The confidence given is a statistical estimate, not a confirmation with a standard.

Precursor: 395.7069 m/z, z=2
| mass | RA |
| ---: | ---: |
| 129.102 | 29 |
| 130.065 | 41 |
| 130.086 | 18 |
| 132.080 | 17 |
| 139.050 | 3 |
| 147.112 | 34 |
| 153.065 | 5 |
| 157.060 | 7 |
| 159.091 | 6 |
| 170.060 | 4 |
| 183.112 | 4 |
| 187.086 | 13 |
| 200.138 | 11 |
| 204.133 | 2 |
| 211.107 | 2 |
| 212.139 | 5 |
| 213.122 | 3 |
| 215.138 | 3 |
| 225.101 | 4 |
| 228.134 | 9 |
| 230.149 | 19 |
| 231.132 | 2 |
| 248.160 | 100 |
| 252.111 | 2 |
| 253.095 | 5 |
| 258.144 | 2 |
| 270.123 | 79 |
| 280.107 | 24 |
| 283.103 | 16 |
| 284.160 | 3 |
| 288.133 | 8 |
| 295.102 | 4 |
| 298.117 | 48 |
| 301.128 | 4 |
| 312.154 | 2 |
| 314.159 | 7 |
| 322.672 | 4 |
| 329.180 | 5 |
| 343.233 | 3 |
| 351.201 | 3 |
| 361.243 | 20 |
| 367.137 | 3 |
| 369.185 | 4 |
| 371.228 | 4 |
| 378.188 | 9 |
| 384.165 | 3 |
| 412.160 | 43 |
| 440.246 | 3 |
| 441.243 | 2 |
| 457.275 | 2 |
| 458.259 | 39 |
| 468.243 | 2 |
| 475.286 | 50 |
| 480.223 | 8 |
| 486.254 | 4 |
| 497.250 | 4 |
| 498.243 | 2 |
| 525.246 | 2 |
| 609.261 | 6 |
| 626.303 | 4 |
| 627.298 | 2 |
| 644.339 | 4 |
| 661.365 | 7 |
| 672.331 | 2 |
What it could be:
#1 EWNITK: secure, 99%
Elemental formula: C36H55N9O11
Share of listed intensity explained: 60%
Cleavages seen: 5 of 5
Protein match: Cryptochrome-1 (CRY1, Q16526)
Residues: 90-95
Organism: Homo sapiens
Precursor neutral mass: 789.399 Da
Assignments: 129.102 y1-H2O; 130.086 y1-NH3; 147.112 y1; 159.091 imm(W); 200.138 internal NI-CO; 215.138 internal IT; 228.134 internal NI; 230.149 y2-H2O; 231.132 y2-NH3; 248.160 y2; 288.133 a2; 298.117 b2-H2O; 301.128 internal WN; 322.672 y5-NH3 2+; 329.180 internal NIT; 343.233 y3-H2O; 361.243 y3; 412.160 b3-H2O; 457.275 y4-H2O; 458.259 y4-NH3; 475.286 y4; 525.246 b4-H2O; 644.339 y5-NH3; 661.365 y5

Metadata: Sample: Homo sapiens. The enzyme used for digestion was trypsin. For these spectra the fragmentation method was HCD.